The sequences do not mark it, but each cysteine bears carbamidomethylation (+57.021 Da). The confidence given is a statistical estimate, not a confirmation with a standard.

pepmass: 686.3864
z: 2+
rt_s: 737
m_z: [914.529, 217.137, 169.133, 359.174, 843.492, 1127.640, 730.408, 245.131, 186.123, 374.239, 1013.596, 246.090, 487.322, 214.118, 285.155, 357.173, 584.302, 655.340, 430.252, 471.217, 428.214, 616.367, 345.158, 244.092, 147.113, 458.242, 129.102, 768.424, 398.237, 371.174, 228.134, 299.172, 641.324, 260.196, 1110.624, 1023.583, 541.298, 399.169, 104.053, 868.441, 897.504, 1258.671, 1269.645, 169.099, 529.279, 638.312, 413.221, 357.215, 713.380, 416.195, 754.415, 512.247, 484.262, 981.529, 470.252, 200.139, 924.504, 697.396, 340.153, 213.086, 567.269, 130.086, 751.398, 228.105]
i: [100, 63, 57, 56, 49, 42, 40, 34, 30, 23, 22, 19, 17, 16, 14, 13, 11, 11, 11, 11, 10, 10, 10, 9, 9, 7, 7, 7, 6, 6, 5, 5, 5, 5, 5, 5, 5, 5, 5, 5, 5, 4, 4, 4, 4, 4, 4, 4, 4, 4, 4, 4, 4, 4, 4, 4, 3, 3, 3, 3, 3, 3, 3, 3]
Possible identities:
1. LMNVAINELNIK, probability 99%
Elemental formula: C60H106N16O18S; Precursor error: -0.7 ppm; Measured neutral mass: 1370.758 Da
Matched peaks: 104.053 (immonium M), 129.102 (y1-18), 130.086 (y1-17), 147.113 (y1), 186.123 (int NV-28), 200.139 (int IN-28), 214.118 (int NV), 217.137 (a2), 228.134 (int IN), 244.092 (int NE), 245.131 (b2), 246.090 (int MN), 260.196 (y2), 285.155 (int NVA), 299.172 (int AIN), 345.158 (int MNV), 357.215 (y3-17), 359.174 (b3), 374.239 (y3), 398.237 (int NVAI), 416.195 (int MNVA), 428.214 (int AINE), 458.242 (b4), 471.217 (int NELN), 487.322 (y4), 512.247 (b5-17), 529.279 (b5), 616.367 (y5), 713.380 (y6-17), 730.408 (y6), 843.492 (y7), 897.504 (y8-17), 914.529 (y8), 1013.596 (y9), 1127.640 (y10), 1258.671 (y11)

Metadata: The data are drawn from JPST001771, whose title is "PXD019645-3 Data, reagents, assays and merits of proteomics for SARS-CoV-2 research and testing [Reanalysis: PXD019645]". Conditions of this sample: material: cells. The proteins had been digested by trypsin. MS/MS acquired on Orbitrap Fusion Lumos.